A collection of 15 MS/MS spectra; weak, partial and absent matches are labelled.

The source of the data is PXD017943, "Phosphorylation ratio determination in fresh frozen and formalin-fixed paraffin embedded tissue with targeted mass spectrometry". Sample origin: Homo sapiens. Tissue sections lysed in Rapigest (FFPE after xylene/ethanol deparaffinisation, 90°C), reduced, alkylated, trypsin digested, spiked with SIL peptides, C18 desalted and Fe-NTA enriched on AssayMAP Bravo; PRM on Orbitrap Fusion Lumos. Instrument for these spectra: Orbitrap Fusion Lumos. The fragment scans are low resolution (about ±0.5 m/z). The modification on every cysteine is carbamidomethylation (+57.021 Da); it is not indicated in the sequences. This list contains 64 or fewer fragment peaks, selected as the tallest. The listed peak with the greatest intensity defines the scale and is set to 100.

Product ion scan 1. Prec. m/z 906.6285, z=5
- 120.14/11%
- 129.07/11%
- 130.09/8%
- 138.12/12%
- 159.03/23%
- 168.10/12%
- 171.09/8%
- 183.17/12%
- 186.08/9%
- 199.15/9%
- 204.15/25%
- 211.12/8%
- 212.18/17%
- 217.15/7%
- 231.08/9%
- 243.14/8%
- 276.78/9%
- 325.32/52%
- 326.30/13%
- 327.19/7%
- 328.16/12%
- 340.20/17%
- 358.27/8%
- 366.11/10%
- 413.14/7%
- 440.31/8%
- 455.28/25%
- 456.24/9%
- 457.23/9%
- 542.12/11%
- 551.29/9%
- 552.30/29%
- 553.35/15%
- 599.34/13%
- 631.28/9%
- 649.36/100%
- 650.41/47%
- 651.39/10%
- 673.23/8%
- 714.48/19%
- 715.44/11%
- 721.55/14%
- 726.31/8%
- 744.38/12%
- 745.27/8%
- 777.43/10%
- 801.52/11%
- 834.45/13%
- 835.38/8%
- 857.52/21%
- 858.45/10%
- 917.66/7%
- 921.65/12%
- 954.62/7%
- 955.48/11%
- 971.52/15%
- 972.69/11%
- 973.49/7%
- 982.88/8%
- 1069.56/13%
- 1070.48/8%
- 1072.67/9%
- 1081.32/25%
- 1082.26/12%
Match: unidentified
Observed mass: 4528.106 Da

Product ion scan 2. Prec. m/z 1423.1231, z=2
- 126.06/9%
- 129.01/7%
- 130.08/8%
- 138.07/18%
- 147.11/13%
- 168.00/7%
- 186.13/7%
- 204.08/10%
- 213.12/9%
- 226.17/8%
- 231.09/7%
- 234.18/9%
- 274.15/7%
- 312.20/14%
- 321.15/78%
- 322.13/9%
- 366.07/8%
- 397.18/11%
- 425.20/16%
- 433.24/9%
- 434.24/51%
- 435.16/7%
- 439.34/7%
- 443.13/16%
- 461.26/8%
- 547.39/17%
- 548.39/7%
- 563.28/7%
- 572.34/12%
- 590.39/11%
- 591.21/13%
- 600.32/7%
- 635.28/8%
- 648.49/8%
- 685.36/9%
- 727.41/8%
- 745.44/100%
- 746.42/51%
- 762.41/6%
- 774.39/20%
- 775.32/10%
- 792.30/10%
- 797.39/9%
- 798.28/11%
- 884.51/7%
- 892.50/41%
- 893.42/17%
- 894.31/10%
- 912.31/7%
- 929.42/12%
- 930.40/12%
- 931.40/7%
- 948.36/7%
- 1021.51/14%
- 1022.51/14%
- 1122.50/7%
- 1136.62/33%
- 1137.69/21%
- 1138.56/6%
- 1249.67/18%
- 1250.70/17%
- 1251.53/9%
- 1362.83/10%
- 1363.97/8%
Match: ETETFS[Phospho]DSS[Phospho]PIEIIDEFPTLISSK
Confidence: toss-up, 45%
Runners-up: ETETFSDS[Phospho]S[Phospho]PIEIIDEFPTLISSK [long shot, 35%]; ETETFS[Phospho]DS[Phospho]SPIEIIDEFPTLISSK [long shot, 10%]
Observed mass: 2844.232 Da
Annotated peaks, assuming the first: 129.01 y1-H2O+, 130.08 y1-NH3+, 147.11 y1+, 213.12 b2-H2O+, 231.09 b2+, 234.18 y2+, 321.15 y3+, 433.24 a4+, 434.24 y4+, 435.16 y4+ isotope, 443.13 b4-H2O+, 461.26 b4+, 547.39 y5+, 548.39 y5+ isotope, 590.39 b5-H2O+, 591.21 b5-NH3+, 648.49 y6+, 727.41 y7-H2O+, 745.44 y7+, 746.42 y7+ isotope, 792.30 b7-H3PO4+, 892.50 y8+, 893.42 y8+ isotope, 1021.51 y9+, 1136.62 y10+, 1137.69 y10+ isotope, 1249.67 y11+, 1250.70 y11+ isotope, 1362.83 y12+, 1363.97 y12+ isotope

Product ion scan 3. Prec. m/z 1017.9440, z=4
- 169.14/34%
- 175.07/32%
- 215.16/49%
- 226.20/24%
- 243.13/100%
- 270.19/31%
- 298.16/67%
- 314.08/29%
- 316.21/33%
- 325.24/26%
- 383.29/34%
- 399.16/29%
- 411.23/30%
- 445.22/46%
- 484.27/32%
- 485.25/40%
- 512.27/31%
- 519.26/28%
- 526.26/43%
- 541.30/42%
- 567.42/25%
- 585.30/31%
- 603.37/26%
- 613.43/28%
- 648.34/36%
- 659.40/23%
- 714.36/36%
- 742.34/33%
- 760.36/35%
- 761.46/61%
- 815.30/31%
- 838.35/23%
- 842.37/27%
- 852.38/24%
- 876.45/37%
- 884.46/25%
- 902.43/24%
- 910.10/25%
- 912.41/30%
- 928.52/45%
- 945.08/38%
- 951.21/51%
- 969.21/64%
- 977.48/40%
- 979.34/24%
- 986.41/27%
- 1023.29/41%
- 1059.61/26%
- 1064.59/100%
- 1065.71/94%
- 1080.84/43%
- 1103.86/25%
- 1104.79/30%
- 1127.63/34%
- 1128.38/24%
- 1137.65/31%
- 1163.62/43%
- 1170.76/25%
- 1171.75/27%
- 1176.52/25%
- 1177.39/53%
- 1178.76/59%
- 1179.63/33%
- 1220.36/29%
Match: IEESAETPALEDSSSS[Phospho]PVDSQQHSWQVSTDIENTER
Confidence: toss-up, 50%
Runners-up: IEESAETPALEDSS[Phospho]SSPVDSQQHSWQVSTDIENTER [long shot, 15%]; IEESAETPALEDS[Phospho]SSSPVDSQQHSWQVSTDIENTER [long shot, 15%]; IEESAETPALEDSSS[Phospho]SPVDSQQHSWQVSTDIENTER [long shot, 10%]
Observed mass: 4067.747 Da
Annotated peaks, assuming the first: 175.07 y1+, 215.16 a2+, 226.20 b2-NH3+, 243.13 b2+, 512.27 b5-H2O+, 519.26 y4+, 648.34 y5+, 659.40 b6+, 742.34 b7-H2O+, 760.36 b7+, 761.46 y6+, 876.45 y7+, 928.52 b9+, 977.48 y8+, 1064.59 y9+, 1080.84 y18++, 1103.86 y29+++, 1137.65 y30+++, 1163.62 y10+, 1178.76 y20++

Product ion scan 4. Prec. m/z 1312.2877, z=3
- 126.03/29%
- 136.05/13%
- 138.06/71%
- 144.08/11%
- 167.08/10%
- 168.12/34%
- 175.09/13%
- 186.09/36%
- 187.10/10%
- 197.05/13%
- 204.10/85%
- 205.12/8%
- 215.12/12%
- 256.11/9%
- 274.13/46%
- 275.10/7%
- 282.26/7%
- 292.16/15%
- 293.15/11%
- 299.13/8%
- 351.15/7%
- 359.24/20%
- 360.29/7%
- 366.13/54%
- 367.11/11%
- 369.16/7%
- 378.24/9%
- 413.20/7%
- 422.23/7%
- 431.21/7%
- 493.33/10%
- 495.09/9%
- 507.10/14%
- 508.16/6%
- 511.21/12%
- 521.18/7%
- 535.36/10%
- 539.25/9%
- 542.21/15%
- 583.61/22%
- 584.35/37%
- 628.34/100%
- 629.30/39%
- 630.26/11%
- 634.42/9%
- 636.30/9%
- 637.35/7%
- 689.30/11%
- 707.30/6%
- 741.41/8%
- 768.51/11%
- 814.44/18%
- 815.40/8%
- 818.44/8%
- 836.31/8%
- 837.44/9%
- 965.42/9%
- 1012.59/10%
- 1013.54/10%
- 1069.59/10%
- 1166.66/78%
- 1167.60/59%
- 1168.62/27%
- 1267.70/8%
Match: not identified
Observed mass: 3933.841 Da

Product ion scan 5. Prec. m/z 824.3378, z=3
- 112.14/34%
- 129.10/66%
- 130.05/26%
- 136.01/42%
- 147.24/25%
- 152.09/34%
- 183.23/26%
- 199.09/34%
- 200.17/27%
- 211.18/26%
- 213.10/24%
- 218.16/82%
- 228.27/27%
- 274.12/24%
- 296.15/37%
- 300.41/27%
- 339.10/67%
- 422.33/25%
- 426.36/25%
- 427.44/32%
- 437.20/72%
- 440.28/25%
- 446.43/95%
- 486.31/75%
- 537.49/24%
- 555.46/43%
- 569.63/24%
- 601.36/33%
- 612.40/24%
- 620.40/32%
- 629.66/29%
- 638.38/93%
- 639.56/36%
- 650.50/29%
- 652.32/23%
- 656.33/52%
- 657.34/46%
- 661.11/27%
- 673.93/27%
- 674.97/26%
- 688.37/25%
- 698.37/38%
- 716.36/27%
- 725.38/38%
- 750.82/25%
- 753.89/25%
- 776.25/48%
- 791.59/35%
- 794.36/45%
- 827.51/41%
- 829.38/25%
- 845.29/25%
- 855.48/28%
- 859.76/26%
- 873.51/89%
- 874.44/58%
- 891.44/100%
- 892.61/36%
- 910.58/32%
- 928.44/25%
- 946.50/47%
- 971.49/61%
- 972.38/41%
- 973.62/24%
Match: not identified
Observed mass: 2469.992 Da

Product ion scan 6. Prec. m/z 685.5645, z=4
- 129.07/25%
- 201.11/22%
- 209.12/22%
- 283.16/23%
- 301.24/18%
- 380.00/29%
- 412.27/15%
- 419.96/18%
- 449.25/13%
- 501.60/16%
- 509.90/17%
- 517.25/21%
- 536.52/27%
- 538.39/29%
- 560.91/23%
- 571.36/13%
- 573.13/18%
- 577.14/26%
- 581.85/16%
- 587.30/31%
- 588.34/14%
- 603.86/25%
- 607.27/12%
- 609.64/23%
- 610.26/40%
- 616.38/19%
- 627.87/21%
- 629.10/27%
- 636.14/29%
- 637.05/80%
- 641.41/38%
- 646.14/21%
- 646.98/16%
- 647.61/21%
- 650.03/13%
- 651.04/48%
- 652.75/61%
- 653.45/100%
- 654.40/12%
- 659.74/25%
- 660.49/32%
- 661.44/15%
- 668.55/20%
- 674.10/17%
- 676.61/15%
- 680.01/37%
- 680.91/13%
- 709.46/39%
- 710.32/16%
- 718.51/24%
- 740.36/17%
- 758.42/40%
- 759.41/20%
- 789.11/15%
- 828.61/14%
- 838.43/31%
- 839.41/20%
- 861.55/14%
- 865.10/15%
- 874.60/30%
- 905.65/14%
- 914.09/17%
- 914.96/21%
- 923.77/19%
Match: no confident match
Observed mass: 2738.229 Da

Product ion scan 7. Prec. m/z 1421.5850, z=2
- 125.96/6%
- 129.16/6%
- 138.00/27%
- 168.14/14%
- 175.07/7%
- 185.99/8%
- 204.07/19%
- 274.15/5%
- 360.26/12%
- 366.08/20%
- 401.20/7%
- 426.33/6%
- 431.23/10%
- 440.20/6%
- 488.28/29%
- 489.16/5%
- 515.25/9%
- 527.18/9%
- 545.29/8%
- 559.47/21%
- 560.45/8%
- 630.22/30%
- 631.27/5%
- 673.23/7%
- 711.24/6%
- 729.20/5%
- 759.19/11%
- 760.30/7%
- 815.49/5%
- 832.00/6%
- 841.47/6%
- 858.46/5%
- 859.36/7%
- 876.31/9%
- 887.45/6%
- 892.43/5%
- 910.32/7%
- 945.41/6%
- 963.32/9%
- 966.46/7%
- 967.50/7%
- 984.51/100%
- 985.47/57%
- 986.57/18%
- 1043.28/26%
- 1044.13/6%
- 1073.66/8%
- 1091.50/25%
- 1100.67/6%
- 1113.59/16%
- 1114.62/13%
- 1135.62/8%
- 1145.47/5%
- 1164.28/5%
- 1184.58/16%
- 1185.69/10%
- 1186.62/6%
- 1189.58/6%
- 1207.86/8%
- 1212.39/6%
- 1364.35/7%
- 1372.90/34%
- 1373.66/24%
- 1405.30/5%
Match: T[Phospho]TESGSDSESKPDQEAEPQEAAGAQGR
Confidence: long shot, 30%
Runners-up: TTESGS[Phospho]DSESKPDQEAEPQEAAGAQGR [long shot, 25%]; TTES[Phospho]GSDSESKPDQEAEPQEAAGAQGR [long shot, 15%]; TT[Phospho]ESGSDSESKPDQEAEPQEAAGAQGR [long shot, 10%]
Observed mass: 2841.155 Da
Annotated peaks, assuming the first: 175.07 y1+, 360.26 y3+, 401.20 b4-H3PO4+, 431.23 y4+, 488.28 y5+, 489.16 y5+ isotope, 545.29 b6-H3PO4+, 559.47 y6+, 560.45 y6+ isotope, 630.22 y7+, 631.27 y7+ isotope, 876.31 b9-H3PO4+, 887.45 y9+, 963.32 b10-H3PO4+, 966.46 y10-H2O+, 984.51 y10+, 985.47 y10+ isotope, 1043.28 b10-H2O+ or y20++, 1091.50 b11-H3PO4+, 1100.67 y21++, 1113.59 y11+, 1114.62 y11+ isotope, 1184.58 y12+, 1185.69 y12+ isotope, 1189.58 b11+, 1372.90 parent-H3PO4++

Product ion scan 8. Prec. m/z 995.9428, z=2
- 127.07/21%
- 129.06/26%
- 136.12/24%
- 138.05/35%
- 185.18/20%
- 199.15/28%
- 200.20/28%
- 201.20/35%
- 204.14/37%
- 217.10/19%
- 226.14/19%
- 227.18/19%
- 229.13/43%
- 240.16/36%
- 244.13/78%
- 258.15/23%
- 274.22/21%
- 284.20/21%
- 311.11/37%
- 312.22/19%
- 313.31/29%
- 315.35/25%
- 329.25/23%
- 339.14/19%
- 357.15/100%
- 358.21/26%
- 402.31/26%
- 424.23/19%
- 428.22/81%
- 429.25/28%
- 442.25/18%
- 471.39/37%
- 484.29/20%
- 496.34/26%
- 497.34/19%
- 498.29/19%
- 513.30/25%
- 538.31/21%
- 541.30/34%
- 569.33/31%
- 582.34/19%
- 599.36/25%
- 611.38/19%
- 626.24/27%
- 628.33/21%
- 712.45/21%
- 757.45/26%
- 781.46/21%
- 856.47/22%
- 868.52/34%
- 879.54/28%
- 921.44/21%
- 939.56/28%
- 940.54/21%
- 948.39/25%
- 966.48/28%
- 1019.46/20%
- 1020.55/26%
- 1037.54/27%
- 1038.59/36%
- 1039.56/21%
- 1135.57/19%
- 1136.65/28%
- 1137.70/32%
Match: VEQALSEVASS[Phospho]LQS[Phospho]SAPK
Confidence: toss-up, 55%
Runners-up: VEQALSEVAS[Phospho]SLQS[Phospho]SAPK [long shot, 30%]; VEQALSEVASS[Phospho]LQSS[Phospho]APK [long shot, 5%]
Observed mass: 1989.871 Da
Annotated peaks, assuming the first: 129.06 y1-H2O+, 201.20 a2+, 226.14 y2-H2O+, 227.18 y2-NH3+, 229.13 b2+, 244.13 y2+, 315.35 y3+, 329.25 a3+, 339.14 b3-H2O+, 357.15 b3+, 358.21 b3+ isotope, 402.31 y4+, 428.22 b4+, 429.25 b4+ isotope, 471.39 y5-H3PO4+, 513.30 a5+, 541.30 b5+, 569.33 y5+, 599.36 y6-H3PO4+, 611.38 b6-NH3+, 628.33 b6+, 712.45 y7-H3PO4+, 757.45 b7+, 856.47 b8+, 966.48 y9-H3PO4+, 1037.54 y10-H3PO4+, 1135.57 y10+

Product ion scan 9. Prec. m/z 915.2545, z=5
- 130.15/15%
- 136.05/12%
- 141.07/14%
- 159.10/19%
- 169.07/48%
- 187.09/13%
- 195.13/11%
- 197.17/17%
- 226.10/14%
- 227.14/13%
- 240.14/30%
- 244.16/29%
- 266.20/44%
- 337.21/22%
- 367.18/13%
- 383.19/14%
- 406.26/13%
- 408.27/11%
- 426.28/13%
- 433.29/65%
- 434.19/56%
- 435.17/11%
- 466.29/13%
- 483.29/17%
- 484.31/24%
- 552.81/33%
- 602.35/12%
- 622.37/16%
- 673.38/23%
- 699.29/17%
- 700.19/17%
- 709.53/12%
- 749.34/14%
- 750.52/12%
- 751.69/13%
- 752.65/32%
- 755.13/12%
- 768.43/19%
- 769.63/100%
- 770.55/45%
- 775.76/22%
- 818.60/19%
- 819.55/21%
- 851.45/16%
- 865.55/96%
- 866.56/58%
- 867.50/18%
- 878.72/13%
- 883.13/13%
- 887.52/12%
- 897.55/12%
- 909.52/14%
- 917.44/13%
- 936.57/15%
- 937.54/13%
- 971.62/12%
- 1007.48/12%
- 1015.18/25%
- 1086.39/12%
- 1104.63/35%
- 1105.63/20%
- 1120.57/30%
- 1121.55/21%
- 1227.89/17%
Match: not identified
Observed mass: 4571.236 Da

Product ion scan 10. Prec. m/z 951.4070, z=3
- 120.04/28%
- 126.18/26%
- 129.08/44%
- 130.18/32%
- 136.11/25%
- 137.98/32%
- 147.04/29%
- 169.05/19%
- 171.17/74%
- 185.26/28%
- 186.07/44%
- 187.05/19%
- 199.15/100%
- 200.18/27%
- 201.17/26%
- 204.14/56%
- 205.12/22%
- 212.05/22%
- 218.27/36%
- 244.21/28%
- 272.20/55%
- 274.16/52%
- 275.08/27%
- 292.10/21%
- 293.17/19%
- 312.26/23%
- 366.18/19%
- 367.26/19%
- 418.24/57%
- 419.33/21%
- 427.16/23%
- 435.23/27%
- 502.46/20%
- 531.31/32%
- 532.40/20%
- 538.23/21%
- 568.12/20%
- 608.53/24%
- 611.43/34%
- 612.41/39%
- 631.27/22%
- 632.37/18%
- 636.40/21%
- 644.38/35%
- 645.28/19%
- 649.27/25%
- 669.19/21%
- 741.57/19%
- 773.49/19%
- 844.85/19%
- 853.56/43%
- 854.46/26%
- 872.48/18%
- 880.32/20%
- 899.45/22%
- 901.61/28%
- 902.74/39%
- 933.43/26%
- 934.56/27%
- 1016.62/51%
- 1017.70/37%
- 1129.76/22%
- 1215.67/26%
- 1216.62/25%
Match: VVIDSDTEDS[Phospho]GS[Phospho]DENLDQELLSLAK
Confidence: long shot, 30%
Runners-up: VVIDS[Phospho]DTEDSGS[Phospho]DENLDQELLSLAK [long shot, 20%]; VVIDSDT[Phospho]EDSGS[Phospho]DENLDQELLSLAK [long shot, 15%]; VVIDSDT[Phospho]EDS[Phospho]GSDENLDQELLSLAK [long shot, 10%]
Observed mass: 2851.199 Da
Annotated peaks, assuming the first: 129.08 y1-H2O+, 147.04 y1+, 171.17 a2+, 199.15 b2+, 218.27 y2+, 312.26 b3+, 418.24 y4+, 419.33 y4+ isotope, 427.16 b4+, 531.31 y5+, 644.38 y6+, 645.28 y6+ isotope, 773.49 y7+, 853.56 b15-H2O++, 901.61 y8+, 1016.62 y9+, 1017.70 y9+ isotope, 1129.76 y10+

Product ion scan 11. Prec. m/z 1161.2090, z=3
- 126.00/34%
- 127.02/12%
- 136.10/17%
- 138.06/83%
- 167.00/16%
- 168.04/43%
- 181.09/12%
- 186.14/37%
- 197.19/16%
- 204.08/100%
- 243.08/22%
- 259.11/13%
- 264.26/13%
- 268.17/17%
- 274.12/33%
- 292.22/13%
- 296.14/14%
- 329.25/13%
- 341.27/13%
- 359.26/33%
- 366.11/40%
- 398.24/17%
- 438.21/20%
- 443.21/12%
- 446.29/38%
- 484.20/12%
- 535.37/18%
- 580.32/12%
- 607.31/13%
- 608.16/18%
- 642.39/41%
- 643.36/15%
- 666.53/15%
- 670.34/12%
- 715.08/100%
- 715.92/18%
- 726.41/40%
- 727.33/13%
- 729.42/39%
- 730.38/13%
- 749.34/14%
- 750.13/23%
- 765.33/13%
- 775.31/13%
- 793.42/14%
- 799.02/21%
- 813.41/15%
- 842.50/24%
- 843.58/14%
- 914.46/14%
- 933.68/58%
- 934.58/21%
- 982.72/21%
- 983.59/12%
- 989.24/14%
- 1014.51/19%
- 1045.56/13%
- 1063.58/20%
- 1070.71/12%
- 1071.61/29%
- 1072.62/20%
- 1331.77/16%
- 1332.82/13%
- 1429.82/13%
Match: not identified
Observed mass: 3480.605 Da

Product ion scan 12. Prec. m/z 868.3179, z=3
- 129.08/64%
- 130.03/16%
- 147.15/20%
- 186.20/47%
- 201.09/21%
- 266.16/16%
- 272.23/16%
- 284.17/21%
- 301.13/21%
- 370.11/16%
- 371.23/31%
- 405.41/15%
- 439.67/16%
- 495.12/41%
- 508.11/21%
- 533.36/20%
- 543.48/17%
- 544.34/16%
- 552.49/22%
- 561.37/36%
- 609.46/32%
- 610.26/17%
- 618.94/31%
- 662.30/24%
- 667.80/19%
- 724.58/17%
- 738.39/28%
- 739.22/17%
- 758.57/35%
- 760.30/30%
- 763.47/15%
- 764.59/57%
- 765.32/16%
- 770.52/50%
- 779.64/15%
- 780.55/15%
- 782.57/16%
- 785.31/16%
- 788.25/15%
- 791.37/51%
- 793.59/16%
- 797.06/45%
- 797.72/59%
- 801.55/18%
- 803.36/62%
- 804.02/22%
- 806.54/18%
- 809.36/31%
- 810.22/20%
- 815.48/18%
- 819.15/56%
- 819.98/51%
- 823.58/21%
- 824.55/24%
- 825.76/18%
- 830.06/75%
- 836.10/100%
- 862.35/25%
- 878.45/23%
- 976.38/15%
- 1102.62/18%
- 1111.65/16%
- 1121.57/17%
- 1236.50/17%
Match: GKDS[Phospho]YETS[Phospho]QLDDQS[Phospho]AETHSHK
Confidence: toss-up, 60%
Runners-up: GKDS[Phospho]YET[Phospho]SQLDDQS[Phospho]AETHSHK [long shot, 30%]
Observed mass: 2601.932 Da
Annotated peaks, assuming the first: 129.08 y1-H2O+, 147.15 y1+, 186.20 b2+, 266.16 y2-H2O+, 284.17 y2+, 301.13 b3+, 370.11 b4-H3PO4+ or y6++, 371.23 y3+, 405.41 y7++, 533.36 b5-H3PO4+, 561.37 y10-H3PO4++, 609.46 y5+, 618.94 y11-H3PO4++, 662.30 b6-H3PO4+, 667.80 y11++, 724.58 y12++, 738.39 y6+, 739.22 y6+ isotope, 760.30 b6+, 765.32 b13-H3PO4++, 788.25 y13++, 791.37 y7-H2O+, 809.36 y7+, 810.22 y7+ isotope, 836.10 parent-H3PO4+++, 862.35 parent-H2O+++, 878.45 y8-H3PO4+, 976.38 y8+, 1111.65 b19-H3PO4++, 1121.57 y10-H3PO4+

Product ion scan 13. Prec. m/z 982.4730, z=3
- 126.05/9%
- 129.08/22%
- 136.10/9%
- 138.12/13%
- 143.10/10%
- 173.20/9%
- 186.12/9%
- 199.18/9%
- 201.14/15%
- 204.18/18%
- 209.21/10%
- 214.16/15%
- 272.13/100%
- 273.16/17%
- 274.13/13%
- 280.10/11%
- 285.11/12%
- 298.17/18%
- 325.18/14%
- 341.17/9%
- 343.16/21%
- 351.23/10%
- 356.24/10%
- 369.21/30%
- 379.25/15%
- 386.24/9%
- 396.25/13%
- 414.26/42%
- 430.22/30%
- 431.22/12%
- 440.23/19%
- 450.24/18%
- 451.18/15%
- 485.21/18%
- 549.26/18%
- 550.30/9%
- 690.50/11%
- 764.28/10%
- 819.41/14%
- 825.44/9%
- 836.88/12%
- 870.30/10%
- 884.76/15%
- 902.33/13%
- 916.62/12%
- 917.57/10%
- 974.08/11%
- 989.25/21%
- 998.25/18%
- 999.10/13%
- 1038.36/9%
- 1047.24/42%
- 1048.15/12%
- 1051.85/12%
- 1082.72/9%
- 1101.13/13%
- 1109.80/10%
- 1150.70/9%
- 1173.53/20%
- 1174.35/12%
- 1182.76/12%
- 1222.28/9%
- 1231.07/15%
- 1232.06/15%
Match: not identified
Observed mass: 2944.397 Da

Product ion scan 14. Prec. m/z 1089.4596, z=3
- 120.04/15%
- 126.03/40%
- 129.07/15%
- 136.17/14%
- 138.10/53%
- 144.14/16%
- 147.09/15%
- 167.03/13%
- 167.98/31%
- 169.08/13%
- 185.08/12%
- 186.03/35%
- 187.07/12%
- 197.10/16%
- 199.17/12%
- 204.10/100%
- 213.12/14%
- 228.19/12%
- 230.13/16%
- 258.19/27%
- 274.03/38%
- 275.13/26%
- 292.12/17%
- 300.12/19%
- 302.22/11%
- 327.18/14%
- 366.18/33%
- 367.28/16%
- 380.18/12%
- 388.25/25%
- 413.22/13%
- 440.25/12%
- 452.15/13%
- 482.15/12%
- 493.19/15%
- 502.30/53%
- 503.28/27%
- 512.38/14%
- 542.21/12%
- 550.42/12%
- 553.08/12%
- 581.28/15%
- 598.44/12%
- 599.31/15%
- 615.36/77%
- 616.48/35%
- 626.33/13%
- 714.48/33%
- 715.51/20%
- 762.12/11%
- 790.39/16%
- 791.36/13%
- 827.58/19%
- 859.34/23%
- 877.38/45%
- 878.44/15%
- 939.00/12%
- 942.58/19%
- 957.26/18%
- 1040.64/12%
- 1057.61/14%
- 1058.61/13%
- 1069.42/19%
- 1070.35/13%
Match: SPDLGEYDPLTQADS[Phospho]DES[Phospho]EDDLVLNLQK
Confidence: toss-up, 45%
Runners-up: SPDLGEYDPLT[Phospho]QADSDES[Phospho]EDDLVLNLQK [long shot, 30%]; SPDLGEYDPLT[Phospho]QADS[Phospho]DESEDDLVLNLQK [long shot, 20%]
Observed mass: 3265.357 Da
Annotated peaks, assuming the first: 129.07 y1-H2O+, 136.17 imm. Y, 138.10 y2++, 147.09 y1+, 185.08 b2+, 258.19 y2-NH3+, 300.12 b3+, 388.25 y3+, 413.22 b4+, 502.30 y4+, 581.28 b6-H2O+, 599.31 b6+, 615.36 y5+, 616.48 y5+ isotope, 714.48 y6+, 827.58 y7+, 859.34 b8-H2O+, 877.38 b8+, 878.44 b8+ isotope, 942.58 y8+, 1057.61 y9+

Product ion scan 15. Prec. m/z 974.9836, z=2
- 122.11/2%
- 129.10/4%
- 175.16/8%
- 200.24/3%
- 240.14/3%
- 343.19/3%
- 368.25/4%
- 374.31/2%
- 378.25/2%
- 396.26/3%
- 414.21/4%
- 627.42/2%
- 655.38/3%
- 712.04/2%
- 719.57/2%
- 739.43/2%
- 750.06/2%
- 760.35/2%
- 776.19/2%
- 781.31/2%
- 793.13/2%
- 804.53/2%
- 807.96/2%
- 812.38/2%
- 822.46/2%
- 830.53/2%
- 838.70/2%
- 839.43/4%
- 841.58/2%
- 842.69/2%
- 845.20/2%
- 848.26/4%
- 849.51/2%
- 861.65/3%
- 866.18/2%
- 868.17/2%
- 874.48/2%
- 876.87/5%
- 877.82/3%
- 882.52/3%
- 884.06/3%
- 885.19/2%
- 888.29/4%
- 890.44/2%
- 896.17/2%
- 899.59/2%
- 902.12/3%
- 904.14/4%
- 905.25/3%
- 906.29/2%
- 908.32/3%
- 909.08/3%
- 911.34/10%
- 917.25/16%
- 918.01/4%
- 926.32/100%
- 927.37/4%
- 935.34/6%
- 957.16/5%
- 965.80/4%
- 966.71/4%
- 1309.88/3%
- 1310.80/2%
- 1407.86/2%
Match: SSPAAKPGSTPSRPSS[Phospho]AKR
Confidence: long shot, 30%
Runners-up: SSPAAKPGSTPS[Phospho]RPSSAKR [long shot, 20%]; SSPAAKPGSTPSRPS[Phospho]SAKR [long shot, 20%]; SSPAAKPGST[Phospho]PSRPSSAKR [long shot, 15%]
Observed mass: 1947.953 Da
Annotated peaks, assuming the first: 175.16 y1+ or b2+, 343.19 b4+, 374.31 y3+, 396.26 b5-H2O+, 414.21 b5+, 627.42 y6-H3PO4+, 719.57 y14-H3PO4++, 739.43 b16-H3PO4++, 882.52 y18-H3PO4++, 926.32 parent-H3PO4++, 1309.88 y13-H3PO4+